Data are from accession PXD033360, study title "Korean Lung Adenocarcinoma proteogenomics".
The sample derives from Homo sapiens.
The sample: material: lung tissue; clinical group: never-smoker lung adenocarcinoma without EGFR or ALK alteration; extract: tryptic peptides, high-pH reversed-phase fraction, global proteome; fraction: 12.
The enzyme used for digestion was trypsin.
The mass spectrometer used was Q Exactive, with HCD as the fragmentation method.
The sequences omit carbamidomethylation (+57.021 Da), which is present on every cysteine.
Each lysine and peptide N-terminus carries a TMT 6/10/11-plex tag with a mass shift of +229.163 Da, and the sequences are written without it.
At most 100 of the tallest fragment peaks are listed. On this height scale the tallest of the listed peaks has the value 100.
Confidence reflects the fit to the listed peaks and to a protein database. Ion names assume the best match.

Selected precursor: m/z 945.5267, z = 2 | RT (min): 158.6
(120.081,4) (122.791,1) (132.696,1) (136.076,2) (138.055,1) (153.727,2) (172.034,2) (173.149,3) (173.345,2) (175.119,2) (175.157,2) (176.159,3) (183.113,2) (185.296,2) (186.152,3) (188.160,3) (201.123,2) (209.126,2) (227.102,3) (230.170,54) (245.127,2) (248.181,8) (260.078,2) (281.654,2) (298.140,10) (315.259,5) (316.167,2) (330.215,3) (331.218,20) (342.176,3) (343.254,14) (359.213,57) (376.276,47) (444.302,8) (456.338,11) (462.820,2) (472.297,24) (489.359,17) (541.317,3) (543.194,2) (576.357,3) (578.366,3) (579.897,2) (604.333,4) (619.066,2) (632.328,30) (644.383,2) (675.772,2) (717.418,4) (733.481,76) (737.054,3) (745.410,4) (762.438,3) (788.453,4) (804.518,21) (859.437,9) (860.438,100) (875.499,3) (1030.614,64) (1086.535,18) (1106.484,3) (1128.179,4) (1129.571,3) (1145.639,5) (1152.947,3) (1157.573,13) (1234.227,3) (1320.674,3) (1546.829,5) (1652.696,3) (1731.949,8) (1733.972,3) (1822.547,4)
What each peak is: 376.276 -> y1 +K, 489.359 -> y2 +L, 733.481 -> y4 +PF, 804.518 -> y5 +A, 1030.614 -> y7 +PE, 1145.639 -> y8 +D, 359.213 -> b1 +E, 472.297 -> b2 +I, 632.328 -> b3 +C, 745.410 -> b4 +L, 860.438 -> b5 +D, 1086.535 -> b7 +PE, 1157.573 -> b8 +A, 331.218 -> a1, 444.302 -> a2, 604.333 -> a3, 717.418 -> a4, 1129.571 -> a8, 227.102 -> internal-PE, 245.127 -> internal-PF, 298.140 -> internal-PEA, 316.167 -> internal-APF, 120.081 -> imm. F, 230.170 -> intact tag
Suggested sequence: EICLDPEAPFLK
Conf.: 99%
Mods: only the fixed ones; Elemental formula: C81[13C]8H142N16[15N]2O24S; Monoisotopic mass: 1889.0374 Da; Error: +0.8 ppm; Measured neutral mass: 1889.039 Da; Residues the ladder does not order: P6-E7, P9-F10